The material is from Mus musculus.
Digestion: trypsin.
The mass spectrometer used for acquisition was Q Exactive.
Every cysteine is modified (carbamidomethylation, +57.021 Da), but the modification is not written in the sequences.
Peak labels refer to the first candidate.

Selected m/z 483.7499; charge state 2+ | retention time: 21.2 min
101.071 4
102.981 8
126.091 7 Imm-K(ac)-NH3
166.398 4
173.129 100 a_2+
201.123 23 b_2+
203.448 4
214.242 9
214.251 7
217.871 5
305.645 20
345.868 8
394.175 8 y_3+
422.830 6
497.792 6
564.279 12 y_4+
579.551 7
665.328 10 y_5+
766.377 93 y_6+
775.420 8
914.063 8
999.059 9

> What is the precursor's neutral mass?
Mass (neutral) 965.485 Da, computed as (m/z − 1.00728) × 2.

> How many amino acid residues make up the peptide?
Residue count: 8.

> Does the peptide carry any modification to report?
Yes, it has acetylation on K5.

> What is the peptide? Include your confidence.
TVTTK[+42.0106]CSK (confidence 0.95)

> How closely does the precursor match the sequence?
The deviation from the calculated m/z of 483.7499 is +0.1 ppm.

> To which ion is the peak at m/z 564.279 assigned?
The annotation at m/z 564.279 is y_4+, which stands for the last 4 residues (KCSK), charge 1+.

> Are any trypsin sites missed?
No site was missed.

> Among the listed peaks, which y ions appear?
y3, y4, y5 and y6.